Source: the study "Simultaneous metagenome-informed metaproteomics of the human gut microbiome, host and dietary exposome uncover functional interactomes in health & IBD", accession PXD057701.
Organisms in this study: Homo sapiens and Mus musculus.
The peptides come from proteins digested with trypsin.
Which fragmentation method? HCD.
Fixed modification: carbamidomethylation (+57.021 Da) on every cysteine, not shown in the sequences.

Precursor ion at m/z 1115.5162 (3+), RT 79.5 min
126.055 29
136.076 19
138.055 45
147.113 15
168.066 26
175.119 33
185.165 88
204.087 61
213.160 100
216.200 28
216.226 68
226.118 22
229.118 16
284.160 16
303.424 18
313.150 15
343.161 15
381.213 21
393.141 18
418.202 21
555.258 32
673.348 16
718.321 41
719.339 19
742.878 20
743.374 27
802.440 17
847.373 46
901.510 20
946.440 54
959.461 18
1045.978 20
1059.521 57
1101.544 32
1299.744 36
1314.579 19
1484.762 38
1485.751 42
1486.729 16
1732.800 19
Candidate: VLIDNYYCDVGDSVSCPQSIIVEYHQDR
Assignment confidence: 0.90
Other contenders: none
Modifications: only the fixed ones
Matched intensity: 54%
Bonds covered: 10 of 27
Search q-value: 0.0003
Stretches of unproven order: V1-L2, I3-D12, S13-C16, P17-I20, Q26-D27
Fragment assignments:
  136.08 immonium Y
  175.12 y1
  185.17 a2
  213.16 b2
  226.12 internal PQ
  229.12 internal ID
  313.15 internal PQS
  343.16 internal IDN
  393.14 internal DNY
  418.20 y3
  555.26 y4
  718.32 y5
  742.88 y12^2
  743.37 y12^2 isotope
  847.37 y6
  946.44 y7
  959.46 y16^2
  1059.52 y8
  1484.76 y12